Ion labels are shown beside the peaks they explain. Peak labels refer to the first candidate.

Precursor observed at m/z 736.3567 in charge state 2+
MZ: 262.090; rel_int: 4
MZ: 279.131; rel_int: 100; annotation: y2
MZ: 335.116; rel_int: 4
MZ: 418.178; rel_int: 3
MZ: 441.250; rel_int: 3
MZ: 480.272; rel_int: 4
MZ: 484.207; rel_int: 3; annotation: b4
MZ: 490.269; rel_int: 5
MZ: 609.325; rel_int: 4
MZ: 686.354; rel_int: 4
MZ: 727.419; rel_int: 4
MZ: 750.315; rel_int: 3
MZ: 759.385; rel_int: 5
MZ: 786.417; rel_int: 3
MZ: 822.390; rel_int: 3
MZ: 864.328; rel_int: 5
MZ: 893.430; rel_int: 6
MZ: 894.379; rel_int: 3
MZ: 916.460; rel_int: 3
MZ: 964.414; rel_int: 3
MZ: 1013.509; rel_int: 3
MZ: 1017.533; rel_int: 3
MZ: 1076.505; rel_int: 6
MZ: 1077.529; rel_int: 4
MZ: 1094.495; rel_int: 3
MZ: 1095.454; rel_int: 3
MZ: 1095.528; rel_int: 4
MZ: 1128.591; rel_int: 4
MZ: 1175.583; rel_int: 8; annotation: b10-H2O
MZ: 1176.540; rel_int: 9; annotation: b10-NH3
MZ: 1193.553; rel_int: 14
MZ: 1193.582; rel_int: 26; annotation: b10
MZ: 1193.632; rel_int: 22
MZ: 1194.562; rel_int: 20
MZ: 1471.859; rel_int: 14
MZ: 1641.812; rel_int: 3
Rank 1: SVC[Carbamidomethyl]HIFSKFSPY [60%]

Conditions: In terms of species, the sample is from Mus musculus. The study profiles the extracellular matrix proteome of mouse molar periodontal ligament and how it changes under mechanical loading. Orthodontic tooth movement was induced with a coil spring for 14 days, the contralateral molar served as control, and the mesial (compression) and distal (tension) sides of the ligament were laser-microdissected and analysed separately. Sample details: strain: C57BL/6J; material: periodontal ligament, mesial side (compression); treatment: orthodontic tooth movement (Ni-Ti coil spring, 25 gf); time: 14 days. Digest: trypsin. The measurements were made on TripleTOF 5600.